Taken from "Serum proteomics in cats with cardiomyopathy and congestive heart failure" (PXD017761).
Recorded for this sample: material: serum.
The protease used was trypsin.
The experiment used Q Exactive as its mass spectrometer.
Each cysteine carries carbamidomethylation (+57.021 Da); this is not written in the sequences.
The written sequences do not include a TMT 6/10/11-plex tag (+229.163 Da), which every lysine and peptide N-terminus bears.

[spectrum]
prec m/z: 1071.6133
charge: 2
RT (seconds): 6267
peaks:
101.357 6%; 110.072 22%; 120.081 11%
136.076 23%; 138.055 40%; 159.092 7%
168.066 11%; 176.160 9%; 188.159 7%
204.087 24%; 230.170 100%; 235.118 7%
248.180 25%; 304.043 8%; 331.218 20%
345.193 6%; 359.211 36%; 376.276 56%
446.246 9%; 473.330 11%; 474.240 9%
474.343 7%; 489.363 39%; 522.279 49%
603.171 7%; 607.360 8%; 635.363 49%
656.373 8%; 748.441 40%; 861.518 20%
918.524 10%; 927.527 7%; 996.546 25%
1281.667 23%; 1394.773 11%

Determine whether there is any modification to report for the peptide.
No, there is none to report.

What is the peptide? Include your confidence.
EYLILGLDGATYDLK (prob. 99%)

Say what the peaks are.
y1 at 376.276 | y2 at 489.363 | y7 at 996.546 | y10 at 1281.667 | y11 at 1394.773 | b1 at 359.211 | b2 at 522.279 | b3 at 635.363 | b4 at 748.441 | b5 at 861.518 | a1 at 331.218 | a3 at 607.360 | imm(Y) at 136.076 | whole tag at 230.170

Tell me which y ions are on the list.
y1, y2, y7, y10 and y11.